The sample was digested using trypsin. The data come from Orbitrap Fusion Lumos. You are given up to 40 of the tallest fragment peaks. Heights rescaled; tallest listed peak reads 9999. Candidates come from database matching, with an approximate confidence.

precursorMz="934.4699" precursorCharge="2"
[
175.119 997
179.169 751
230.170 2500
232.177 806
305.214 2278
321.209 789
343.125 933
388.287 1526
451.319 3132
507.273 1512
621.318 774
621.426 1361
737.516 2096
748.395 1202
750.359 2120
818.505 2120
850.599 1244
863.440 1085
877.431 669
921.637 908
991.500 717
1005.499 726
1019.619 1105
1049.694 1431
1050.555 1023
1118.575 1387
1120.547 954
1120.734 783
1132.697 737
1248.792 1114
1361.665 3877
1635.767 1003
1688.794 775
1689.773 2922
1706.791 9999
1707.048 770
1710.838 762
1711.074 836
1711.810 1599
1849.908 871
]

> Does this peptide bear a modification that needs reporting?
Modified: yes (a TMTpro tag on the N-terminus).

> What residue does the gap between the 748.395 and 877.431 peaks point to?
The spacing comes out at 129.036. That corresponds to glutamate (E), residue mass 129.043.

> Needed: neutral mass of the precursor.
Computed: 1866.925 Da. Method: (m/z − 1.00728) × 2.

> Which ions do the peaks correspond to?
1361.665 → y12
305.214 → tag ion
750.359 → b4
507.273 → b2
1118.575 → y10
748.395 → y7
863.440 → b5
175.119 → y1
1120.547 → b7
621.318 → b3
1005.499 → y9
991.500 → b6
877.431 → y8

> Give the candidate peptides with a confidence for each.
(+304.21)-SDNELQELSTQGSR
Confidence: 99%

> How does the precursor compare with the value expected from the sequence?
We calculate m/z 934.4695, so the error is +0.5 ppm.

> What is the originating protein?
Clusterin (Clu, Q06890), residues 26 to 39.

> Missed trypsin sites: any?
The peptide contains none.

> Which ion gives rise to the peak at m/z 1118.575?
The ion y10 accounts for m/z 1118.575: the last 10 residues (LQELSTQGSR), charge 1+.